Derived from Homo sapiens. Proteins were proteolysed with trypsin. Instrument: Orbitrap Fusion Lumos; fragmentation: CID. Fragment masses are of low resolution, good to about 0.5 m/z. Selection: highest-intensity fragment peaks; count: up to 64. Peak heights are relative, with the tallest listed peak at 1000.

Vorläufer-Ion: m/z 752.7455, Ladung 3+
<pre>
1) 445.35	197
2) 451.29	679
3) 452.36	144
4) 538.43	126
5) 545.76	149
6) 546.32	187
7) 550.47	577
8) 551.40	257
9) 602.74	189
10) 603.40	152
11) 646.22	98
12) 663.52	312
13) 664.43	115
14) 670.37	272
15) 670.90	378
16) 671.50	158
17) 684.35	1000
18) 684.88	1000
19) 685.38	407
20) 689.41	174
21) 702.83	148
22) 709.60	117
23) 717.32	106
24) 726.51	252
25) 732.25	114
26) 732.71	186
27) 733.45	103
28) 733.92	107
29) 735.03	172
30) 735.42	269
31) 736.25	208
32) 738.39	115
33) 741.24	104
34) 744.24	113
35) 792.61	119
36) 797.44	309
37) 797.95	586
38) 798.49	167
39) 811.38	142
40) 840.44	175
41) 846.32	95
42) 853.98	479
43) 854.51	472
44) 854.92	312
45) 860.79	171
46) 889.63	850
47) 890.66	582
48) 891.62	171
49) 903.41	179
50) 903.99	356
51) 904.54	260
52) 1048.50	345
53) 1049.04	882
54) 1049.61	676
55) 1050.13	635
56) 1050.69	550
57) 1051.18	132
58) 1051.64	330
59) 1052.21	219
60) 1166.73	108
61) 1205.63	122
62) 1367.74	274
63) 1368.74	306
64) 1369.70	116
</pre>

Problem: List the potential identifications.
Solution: (tmtpro)-RGEAGWEGGYPEIVK(tmtpro)
ID confidence: 99%
Not ruled out: none in contention

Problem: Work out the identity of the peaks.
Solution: 684.35 (b(10) 2+), 889.63 (y(5)), 451.29 (y(1)), 890.66 (y(5) 13C), 550.47 (y(2)), 853.98 (b(13) 2+), 663.52 (y(3)), 797.44 (b(12) 2+), 1367.74 (b(10)), 551.40 (y(2) 13C), 445.35 (y(5) 2+), 903.41 (b(14) 2+), 545.76 (b(7) 2+), 452.36 (y(1) 13C), 792.61 (y(4)), 664.43 (y(3) 13C), 1166.73 (y(8))

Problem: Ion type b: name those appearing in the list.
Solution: b7, b10, b12, b13 and b14.

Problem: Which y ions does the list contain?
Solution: y1, y2, y3, y4, y5 and y8.